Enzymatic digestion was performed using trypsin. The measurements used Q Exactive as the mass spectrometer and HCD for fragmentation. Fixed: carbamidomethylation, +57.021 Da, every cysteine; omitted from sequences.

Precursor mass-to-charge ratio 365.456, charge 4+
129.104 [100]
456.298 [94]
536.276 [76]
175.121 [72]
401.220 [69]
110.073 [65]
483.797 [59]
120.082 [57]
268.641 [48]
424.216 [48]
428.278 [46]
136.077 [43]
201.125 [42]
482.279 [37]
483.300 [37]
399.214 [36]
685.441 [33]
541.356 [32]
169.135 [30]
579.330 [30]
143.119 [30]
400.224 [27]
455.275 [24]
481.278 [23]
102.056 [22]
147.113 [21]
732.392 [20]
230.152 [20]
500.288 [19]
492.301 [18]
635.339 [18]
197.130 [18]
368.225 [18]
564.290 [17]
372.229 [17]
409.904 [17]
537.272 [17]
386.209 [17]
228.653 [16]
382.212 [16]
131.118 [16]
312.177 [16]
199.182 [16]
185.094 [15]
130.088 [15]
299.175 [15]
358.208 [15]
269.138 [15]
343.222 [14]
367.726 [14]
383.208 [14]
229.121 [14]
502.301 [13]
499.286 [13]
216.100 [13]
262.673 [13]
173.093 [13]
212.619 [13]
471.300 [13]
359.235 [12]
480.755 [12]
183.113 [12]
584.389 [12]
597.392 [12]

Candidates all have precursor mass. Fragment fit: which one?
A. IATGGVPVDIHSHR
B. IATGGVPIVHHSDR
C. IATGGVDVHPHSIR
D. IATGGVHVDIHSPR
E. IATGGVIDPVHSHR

E. Matched b and y ions: 8 for A, 4 for B, 4 for C, 4 for D and 11 for E.

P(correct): 0.99
Assigned peaks: y1 175.121, y2 312.177, y3 399.214, y4 536.276, y4++ 268.641, y5 635.339, y6 732.392, y7++ 424.216, y8++ 480.755, b5 400.224, b6 499.286, b5-H2O 382.212, b6-H2O 481.278, a5 372.229, a6 471.300, int TGG 216.100, imm H 110.073